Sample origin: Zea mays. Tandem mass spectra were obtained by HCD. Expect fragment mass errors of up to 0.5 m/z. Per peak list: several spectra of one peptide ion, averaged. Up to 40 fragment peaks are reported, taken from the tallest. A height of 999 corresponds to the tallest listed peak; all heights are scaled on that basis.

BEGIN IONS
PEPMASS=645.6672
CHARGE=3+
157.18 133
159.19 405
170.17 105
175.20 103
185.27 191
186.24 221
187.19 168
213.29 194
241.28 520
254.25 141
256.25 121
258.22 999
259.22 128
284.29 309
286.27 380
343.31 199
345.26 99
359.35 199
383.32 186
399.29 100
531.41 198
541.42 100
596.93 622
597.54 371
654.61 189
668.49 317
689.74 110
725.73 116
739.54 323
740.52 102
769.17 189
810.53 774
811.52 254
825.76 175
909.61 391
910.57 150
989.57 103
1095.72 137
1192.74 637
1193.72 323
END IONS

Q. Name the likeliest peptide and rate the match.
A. WVLSAADPWVAAHGDLAR
Confidence: confident, 99%
Lower-ranked matches: none in contention

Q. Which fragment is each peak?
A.
- y1, 175.20
- y3, 359.35
- y5, 531.41
- y6, 668.49
- y7, 739.54
- y8, 810.53
- y9, 909.61
- y10, 1095.72
- y11, 1192.74
- y11++, 596.93
- y12++, 654.61
- y14++, 725.73
- y15++, 769.17
- y16++, 825.76
- b2, 286.27
- b3, 399.29
- y1-H2O, 157.18
- a2, 258.22
- imm W, 159.19
- y7 M+1, 740.52
- y8 M+1, 811.52
- y9 M+1, 910.57
- y11 M+1, 1193.72

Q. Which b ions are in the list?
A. b2 and b3.

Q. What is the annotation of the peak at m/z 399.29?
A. The peak at m/z 399.29 comes from b3, that is, the first 3 residues (WVL), charge 1+.